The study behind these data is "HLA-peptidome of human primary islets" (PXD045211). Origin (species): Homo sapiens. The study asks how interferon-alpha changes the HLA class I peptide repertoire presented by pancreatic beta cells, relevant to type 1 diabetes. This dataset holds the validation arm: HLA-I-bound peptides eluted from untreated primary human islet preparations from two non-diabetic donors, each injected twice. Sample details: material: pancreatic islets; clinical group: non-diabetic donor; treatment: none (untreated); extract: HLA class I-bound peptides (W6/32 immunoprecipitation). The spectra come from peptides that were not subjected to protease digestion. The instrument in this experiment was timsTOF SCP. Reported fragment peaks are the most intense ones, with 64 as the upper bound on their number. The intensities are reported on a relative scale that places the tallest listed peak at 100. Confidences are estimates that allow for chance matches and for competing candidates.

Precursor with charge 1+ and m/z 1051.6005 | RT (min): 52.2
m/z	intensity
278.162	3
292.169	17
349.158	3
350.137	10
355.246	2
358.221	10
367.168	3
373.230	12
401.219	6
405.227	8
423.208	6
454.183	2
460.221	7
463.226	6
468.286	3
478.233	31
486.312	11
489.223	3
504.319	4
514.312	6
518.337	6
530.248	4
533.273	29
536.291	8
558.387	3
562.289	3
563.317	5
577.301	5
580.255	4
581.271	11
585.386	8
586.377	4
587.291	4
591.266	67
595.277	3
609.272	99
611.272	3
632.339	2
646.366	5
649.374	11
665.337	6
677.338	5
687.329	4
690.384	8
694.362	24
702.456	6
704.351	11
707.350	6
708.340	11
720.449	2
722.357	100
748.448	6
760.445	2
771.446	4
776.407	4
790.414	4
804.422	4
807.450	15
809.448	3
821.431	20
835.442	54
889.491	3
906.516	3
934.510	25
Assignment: GEYKMILVV
Posterior probability: 99%
Modified residues: none; Chemical formula: C49H82N10O13S; Precursor mass error: +14.1 ppm; Backbone bonds with an ion: 6 of 8; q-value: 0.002; From protein: Peptidyl-tRNA hydrolase 2, mitochondrial (PTRH2, Q9Y3E5); Residues: 63-71
What each peak is: b6 (722.357), b5 (609.272), b5-H2O (591.266), b7 (835.442), b4 (478.233), b8 (934.510), a6 (694.362), internal YK (292.169), a7 (807.450), internal KMI (373.230), b6-H2O (704.351), internal KMIL (486.312), a5 (581.271), internal MIL (358.221), b3 (350.137), internal YKMI (536.291), b4-H2O (460.221), internal YKM (423.208), y6 (702.456), a8 (906.516)